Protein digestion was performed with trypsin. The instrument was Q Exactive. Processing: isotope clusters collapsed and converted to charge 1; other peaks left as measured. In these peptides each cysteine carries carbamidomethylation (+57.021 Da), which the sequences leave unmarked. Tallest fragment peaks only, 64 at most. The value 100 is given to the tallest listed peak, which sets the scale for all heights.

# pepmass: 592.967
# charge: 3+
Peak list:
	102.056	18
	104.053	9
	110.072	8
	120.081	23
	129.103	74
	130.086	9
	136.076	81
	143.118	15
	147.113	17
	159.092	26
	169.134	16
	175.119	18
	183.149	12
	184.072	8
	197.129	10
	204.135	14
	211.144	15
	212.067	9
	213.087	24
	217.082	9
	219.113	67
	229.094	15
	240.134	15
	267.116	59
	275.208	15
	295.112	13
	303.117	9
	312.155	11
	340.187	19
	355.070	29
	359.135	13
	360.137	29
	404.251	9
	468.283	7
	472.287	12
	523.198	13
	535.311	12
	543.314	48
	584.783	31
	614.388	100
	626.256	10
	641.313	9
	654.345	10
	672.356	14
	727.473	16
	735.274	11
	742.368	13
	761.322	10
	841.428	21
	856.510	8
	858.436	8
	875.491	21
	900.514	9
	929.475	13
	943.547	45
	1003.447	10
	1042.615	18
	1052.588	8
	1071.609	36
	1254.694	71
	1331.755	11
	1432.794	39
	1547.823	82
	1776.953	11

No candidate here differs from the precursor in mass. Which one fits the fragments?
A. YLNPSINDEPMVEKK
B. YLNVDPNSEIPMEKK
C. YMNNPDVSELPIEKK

YMNNPDVSELPIEKK, labeled C. b and y ions matched in the spectrum: 3 for A, 3 for B and 12 for C.

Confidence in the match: 99%
Ions assigned: 147.113 [y1] | 275.208 [y2] | 404.251 [y3] | 614.388 [y5] | 727.473 [y6] | 856.510 [y7] | 943.547 [y8] | 1042.615 [y9] | 1254.694 [y11] | 295.112 [b2] | 523.198 [b4] | 735.274 [b6] | 129.103 [y1-H2O] | 130.086 [y1-NH3] | 267.116 [a2] | 312.155 [int. PDV] | 340.187 [int. ELP] | 468.283 [int. PIEK] | 641.313 [int. PDVSEL] | 102.056 [Imm-E] | 104.053 [Imm-M] | 136.076 [Imm-Y]